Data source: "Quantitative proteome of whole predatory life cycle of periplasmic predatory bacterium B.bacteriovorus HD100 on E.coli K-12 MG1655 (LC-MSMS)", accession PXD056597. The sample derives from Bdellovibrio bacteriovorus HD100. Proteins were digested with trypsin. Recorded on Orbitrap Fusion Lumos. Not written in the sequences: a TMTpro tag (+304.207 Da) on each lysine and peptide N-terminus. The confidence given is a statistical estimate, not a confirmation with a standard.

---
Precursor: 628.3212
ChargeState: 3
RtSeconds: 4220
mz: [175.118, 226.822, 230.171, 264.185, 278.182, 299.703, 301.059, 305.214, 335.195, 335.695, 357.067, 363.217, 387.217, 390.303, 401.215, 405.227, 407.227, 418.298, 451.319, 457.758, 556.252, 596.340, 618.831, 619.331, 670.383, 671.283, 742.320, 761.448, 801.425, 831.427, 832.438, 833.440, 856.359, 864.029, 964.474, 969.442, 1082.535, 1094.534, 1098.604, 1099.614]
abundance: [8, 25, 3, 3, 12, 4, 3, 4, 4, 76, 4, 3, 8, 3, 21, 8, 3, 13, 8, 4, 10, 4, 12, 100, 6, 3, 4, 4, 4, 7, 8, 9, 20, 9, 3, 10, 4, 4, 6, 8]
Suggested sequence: IHDMLINADSMYR (prob. 0.99)
Mods: only the fixed ones | Elemental formula: C75[13C]7H132N20[15N]2O24S2 | Theoretical neutral mass: 1881.9402 Da | Precursor error: +0.8 ppm | Share of listed intensity explained: 45% | Bond coverage: 10 of 12 | Measured neutral mass: 1881.942 Da
Ions assigned: 175.118 = y1; 556.252 = y4; 671.283 = y5; 742.320 = y6; 856.359 = y7; 969.442 = y8; 1082.535 = y9; 418.298 = b1; 278.182 = b2(2+); 670.383 = b3; 335.695 = b3(2+); 801.425 = b4; 401.215 = b4(2+); 457.758 = b5(2+); 390.303 = a1; 305.214 = intact tag